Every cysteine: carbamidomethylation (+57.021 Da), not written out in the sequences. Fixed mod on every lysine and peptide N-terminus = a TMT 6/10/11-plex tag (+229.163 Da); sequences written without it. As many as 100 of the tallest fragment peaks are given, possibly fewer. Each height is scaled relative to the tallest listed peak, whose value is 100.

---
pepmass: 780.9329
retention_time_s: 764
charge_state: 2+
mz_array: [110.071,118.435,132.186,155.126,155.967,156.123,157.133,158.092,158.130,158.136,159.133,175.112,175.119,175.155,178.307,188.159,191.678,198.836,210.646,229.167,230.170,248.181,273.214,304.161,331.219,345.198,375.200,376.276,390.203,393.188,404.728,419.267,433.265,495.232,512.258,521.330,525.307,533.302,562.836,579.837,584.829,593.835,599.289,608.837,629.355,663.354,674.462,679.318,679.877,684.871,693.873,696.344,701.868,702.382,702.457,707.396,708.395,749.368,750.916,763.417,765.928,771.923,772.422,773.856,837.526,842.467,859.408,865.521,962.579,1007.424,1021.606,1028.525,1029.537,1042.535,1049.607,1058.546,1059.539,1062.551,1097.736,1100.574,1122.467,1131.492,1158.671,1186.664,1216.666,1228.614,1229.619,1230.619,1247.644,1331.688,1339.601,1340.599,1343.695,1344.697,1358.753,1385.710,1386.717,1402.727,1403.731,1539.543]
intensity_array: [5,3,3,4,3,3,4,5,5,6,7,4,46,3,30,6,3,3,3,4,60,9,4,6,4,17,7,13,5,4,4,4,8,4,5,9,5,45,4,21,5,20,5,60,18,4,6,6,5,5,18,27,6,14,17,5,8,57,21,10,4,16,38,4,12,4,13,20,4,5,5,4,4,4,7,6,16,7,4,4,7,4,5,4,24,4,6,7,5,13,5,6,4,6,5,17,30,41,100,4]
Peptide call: DKYPSHAER
Reliability: confident, 99%
Modified residues: only the fixed ones
Calculated monoisotopic mass: 1559.8462 Da
Precursor error: +3.2 ppm
Intensity explained: 42%
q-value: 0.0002
Protein match: Uncharacterized protein (At3g46630, A0A384KCV6)
Organism: Arabidopsis thaliana
Measured neutral mass: 1559.851 Da
Order not fixed by the main ion series: none
Matched peaks: {"110.07": "imm. H", "158.09": "y_1-17", "175.12": "y_1", "230.17": "cleaved tag", "304.16": "y_2", "345.20": "b_1", "375.20": "y_3", "393.19": "internal PSHA", "495.23": "y_4-17", "512.26": "y_4", "525.31": "b_5^2", "584.83": "b_6-18^2", "593.84": "b_6^2", "599.29": "y_5", "608.84": "y_8^2", "629.36": "b_7^2", "674.46": "a_2", "679.32": "y_6-17", "684.87": "b_8-18^2", "693.87": "b_8^2", "696.34": "y_6", "702.46": "b_2", "771.92": "parent-18^2", "772.42": "parent-17^2", "837.53": "a_3", "859.41": "y_7", "865.52": "b_3", "962.58": "b_4", "1021.61": "a_5", "1049.61": "b_5", "1158.67": "a_6", "1186.66": "b_6", "1216.67": "y_8"}

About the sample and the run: The sample is from Arabidopsis thaliana. Sample details: strain: Col-4; material: seedlings; genotype: wild type; medium: half-strength Murashige and Skoog, 1% sucrose, agar; fraction: 5. The protease here was trypsin. Data were collected with HCD fragmentation on Orbitrap Fusion Lumos.